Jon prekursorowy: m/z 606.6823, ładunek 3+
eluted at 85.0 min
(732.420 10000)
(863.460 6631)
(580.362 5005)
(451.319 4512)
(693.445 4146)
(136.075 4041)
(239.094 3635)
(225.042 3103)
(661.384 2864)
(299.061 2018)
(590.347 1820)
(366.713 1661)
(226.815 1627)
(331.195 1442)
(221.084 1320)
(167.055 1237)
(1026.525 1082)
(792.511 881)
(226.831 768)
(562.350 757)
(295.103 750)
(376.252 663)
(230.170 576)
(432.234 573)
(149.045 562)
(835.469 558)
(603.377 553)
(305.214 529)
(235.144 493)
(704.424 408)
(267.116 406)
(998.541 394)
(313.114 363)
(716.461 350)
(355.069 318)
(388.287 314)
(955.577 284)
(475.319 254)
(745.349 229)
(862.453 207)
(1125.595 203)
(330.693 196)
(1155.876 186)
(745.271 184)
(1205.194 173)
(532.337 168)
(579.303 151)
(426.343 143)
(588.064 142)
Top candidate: (tmtpro)-AVDAAMYVLEK(tmtpro) (confidence 0.99)
Chemical formula: C70[13C]14H138N14[15N]4O23S; Error: -0.2 ppm; Matched intensity: 65%; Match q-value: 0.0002; Precursor neutral mass: 1817.025 Da
Fragment annotation:
b5: 732.420
b6: 863.460
y2: 580.362
y1: 451.319
y3: 693.445
imm(Y): 136.075
b4: 661.384
b3: 590.347
b7: 1026.525
y4: 792.511
a3: 562.350
b1: 376.252
a6: 835.469
cleaved tag: 305.214
a5: 704.424
y5: 955.577
b2: 475.319
b8: 1125.595

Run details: For digestion, trypsin was used. Instrument | Orbitrap Fusion Lumos.